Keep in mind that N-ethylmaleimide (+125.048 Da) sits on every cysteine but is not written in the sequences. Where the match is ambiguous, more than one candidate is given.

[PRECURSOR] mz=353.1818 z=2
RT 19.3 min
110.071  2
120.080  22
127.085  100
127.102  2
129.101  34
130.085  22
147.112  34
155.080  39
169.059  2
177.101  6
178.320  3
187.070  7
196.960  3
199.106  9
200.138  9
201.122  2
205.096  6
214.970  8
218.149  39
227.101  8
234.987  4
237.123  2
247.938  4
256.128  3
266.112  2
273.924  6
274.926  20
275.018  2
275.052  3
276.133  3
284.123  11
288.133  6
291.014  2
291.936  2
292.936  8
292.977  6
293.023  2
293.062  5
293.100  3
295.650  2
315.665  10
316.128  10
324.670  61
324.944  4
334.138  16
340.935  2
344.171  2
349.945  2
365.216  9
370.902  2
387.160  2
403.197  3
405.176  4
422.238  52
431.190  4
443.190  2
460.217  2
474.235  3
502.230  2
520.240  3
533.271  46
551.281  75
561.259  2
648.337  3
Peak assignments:
m/z 147.112: y1 +K
m/z 218.149: y2 +A
m/z 365.216: y3 +F
m/z 422.238: y4 +G
m/z 551.281: y5 +E
m/z 648.337: y6 +P
m/z 324.670: y6 2+
m/z 155.080: b2 +GP
m/z 284.123: b3 +E
m/z 129.101: y1-H2O
m/z 130.085: y1-NH3
m/z 200.138: y2-H2O
m/z 201.122: y2-NH3
m/z 533.271: y5-H2O
m/z 315.665: y6-H2O 2+
m/z 266.112: b3-H2O
m/z 127.085: a2
m/z 256.128: a3
m/z 344.171: precursor-H2O 2+
m/z 169.059: EG-H2O internal
m/z 177.101: GF-CO internal
m/z 187.070: EG internal
m/z 199.106: PE-CO internal
m/z 205.096: GF internal
m/z 227.101: PE internal
m/z 276.133: GFA internal
m/z 316.128: EGF-H2O internal
m/z 334.138: EGF internal
m/z 405.176: EGFA internal
m/z 431.190: PEGF internal
m/z 502.230: PEGFA internal
m/z 120.080: imm. F
Putative peptide: GPEGFAK (0.99)
Calculated mass: 704.3493 Da | Error: -0.4 ppm | Matched intensity: 84% | Cleavages seen: 6 of 6 | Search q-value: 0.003 | Precursor neutral mass: 704.349 Da | Order not fixed by the main ion series: none

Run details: Species in the dataset: Yarrowia lipolytica and Rhodotorula toruloides. The sample: strain: IFO0880; material: cells; method: label-free data-dependent acquisition, Orbitrap Fusion Lumos. The proteins underwent trypsin digestion. The fragmentation method was HCD.